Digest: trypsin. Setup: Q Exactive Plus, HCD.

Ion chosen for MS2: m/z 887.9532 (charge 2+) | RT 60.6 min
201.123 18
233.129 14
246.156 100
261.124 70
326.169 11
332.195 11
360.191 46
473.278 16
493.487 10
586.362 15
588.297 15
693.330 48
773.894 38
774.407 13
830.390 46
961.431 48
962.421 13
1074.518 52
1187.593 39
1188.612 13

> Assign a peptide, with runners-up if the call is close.
DIPYVLLMHGGAFDAR
Confidence: 0.99

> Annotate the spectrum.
[(246.156, "y2"), (261.124, "int. PY"), (1074.518, "y10"), (961.431, "y9"), (693.330, "y7"), (360.191, "int. PYV"), (830.390, "y8"), (1187.593, "y11"), (773.894, "y14++"), (201.123, "a2"), (473.278, "int. IPYV"), (588.297, "b5"), (586.362, "int. PYVLL"), (233.129, "int. PY-CO"), (326.169, "b3")]

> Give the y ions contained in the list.
y2, y7, y8, y9, y10, y11 and y14.